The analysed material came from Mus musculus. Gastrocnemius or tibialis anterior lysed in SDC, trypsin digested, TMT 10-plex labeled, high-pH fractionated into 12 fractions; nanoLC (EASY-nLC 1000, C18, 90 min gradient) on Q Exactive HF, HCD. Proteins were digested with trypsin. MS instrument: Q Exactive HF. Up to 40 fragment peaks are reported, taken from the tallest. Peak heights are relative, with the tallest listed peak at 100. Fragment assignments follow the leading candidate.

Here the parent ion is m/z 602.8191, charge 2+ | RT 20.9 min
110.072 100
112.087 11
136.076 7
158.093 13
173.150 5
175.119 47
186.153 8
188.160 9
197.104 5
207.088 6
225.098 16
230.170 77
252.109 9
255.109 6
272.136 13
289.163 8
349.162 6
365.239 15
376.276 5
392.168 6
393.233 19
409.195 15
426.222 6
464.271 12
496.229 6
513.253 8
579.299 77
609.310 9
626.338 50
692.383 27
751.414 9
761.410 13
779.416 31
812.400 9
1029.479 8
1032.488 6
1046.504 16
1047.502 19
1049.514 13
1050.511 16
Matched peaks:
* 175.119 = y1+
* 289.163 = y2+
* 426.222 = y3+
* 513.253 = y4+
* 626.338 = y5+
* 812.400 = y7+
* 393.233 = b1+
* 464.271 = b2+
* 579.299 = b3+
* 692.383 = b4+
* 779.416 = b5+
* 158.093 = y1-NH3+
* 272.136 = y2-NH3+
* 409.195 = y3-NH3+
* 496.229 = y4-NH3+
* 609.310 = y5-NH3+
* 761.410 = b5-H2O+
* 365.239 = a1+
* 197.104 = int. SH-CO
* 207.088 = int. SH-H2O
* 225.098 = int. SH
* 252.109 = int. HN
* 110.072 = imm H
* 112.087 = imm R-NH3
* 136.076 = imm Y
* 230.170 = whole tag
Peptide: [TMT6plex]-YADLSHNR
ID confidence: 0.99
PTMs: a TMT 6/10/11-plex tag on the N-terminus
Chemical formula: C49[13C]4H82N15[15N]O16
Explained intensity: 82%
Bond coverage: 7 of 7
Protein match: Arginine--tRNA ligase, cytoplasmic (Rars1, Q9D0I9)
Position in protein: 505-512
Species: Mus musculus
Observed mass: 1203.624 Da
Order not shown by the fragments: none